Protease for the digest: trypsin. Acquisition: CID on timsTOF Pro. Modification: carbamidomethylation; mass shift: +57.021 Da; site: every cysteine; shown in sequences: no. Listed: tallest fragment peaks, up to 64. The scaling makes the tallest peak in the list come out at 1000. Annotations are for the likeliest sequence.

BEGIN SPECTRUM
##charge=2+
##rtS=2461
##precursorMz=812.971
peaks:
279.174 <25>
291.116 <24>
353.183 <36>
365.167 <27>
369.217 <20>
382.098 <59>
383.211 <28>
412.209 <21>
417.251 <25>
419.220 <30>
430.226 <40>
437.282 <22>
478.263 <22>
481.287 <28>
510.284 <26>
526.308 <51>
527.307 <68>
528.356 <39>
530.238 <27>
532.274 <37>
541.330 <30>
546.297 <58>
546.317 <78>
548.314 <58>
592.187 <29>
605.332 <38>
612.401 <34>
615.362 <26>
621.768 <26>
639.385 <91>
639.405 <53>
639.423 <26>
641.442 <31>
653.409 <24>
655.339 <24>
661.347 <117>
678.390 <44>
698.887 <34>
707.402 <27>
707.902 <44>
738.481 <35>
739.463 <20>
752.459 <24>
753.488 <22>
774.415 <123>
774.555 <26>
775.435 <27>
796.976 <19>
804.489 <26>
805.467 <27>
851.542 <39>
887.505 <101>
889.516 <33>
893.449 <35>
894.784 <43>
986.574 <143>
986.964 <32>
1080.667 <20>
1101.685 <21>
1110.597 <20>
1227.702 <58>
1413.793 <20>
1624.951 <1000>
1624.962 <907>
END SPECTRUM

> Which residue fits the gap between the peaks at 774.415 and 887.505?
The spacing comes out at 113.090. That corresponds to leucine or isoleucine (L/I), residue mass 113.084.

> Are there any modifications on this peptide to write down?
No reportable modification.

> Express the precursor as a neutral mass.
1623.927 Da, calculated as (m/z − 1.00728) × 2.

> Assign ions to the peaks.
546.297 (y5) | 774.415 (y7) | 887.505 (y8) | 986.574 (y9) | 1227.702 (y11) | 678.390 (y12^2) | 526.308 (b5) | 639.385 (b6) | 851.542 (b8) | 541.330 (y10-H2O^2) | 1624.951 (prec)

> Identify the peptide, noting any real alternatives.
LVGQQLVLLDGGERK [almost certain]

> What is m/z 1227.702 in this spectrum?
The peak at m/z 1227.702 is assigned to y11, which represents the last 11 residues (QLVLLDGGERK), charge 1+.